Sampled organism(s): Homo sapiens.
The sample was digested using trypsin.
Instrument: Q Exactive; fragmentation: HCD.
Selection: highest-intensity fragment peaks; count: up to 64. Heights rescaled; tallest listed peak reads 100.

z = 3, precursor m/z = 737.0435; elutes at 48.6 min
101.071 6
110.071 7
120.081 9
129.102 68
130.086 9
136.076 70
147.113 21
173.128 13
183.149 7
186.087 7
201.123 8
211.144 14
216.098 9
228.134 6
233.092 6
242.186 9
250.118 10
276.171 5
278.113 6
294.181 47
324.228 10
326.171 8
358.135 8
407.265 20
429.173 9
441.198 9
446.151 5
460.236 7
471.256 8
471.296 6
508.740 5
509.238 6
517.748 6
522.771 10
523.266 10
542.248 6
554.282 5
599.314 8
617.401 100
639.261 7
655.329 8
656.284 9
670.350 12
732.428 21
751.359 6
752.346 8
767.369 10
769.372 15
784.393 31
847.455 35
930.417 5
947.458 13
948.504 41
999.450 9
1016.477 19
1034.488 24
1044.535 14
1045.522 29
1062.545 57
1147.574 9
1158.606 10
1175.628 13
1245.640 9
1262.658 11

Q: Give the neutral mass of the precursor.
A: 2208.109 Da = 3 × (m/z − 1.00728).

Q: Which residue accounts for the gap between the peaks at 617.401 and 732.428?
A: For a gap of 115.027, the match is aspartate (D), with residue mass 115.027.

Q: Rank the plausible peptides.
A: LKNDQANYSLNTDDPLIFK
Confidence: confident, 99%

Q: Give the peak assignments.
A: 101.071 -> Q immonium, 120.081 -> F immonium, 129.102 -> y1-H2O, 130.086 -> y1-NH3, 136.076 -> Y immonium, 147.113 -> y1, 173.128 -> SL-CO internal, 183.149 -> PL-CO internal, 186.087 -> AN internal, 201.123 -> SL internal, 211.144 -> PL internal, 216.098 -> NT internal, 228.134 -> LN internal, 242.186 -> b2, 250.118 -> NY-CO internal, 276.171 -> y2-H2O, 278.113 -> NY internal, 294.181 -> y2, 324.228 -> PLI internal, 326.171 -> DPL internal, 358.135 -> NDQ internal, 407.265 -> y3, 429.173 -> NDQA internal, 441.198 -> DDPL internal, 446.151 -> NTDD internal, 471.256 -> b4, 471.296 -> PLIF internal, 508.740 -> b9-H2O^2, 509.238 -> b9-NH3^2, 517.748 -> b9^2, 522.771 -> y9-H2O^2, 523.266 -> y9-NH3^2, 599.314 -> b5, 617.401 -> y5, 670.350 -> b6, 732.428 -> y6, 767.369 -> b7-NH3, 784.393 -> b7, 847.455 -> y7, 947.458 -> b8, 948.504 -> y8, 1016.477 -> b9-H2O, 1034.488 -> b9, 1044.535 -> y9-H2O, 1045.522 -> y9-NH3, 1062.545 -> y9, 1147.574 -> b10, 1158.606 -> y10-NH3, 1175.628 -> y10, 1245.640 -> y11-NH3, 1262.658 -> y11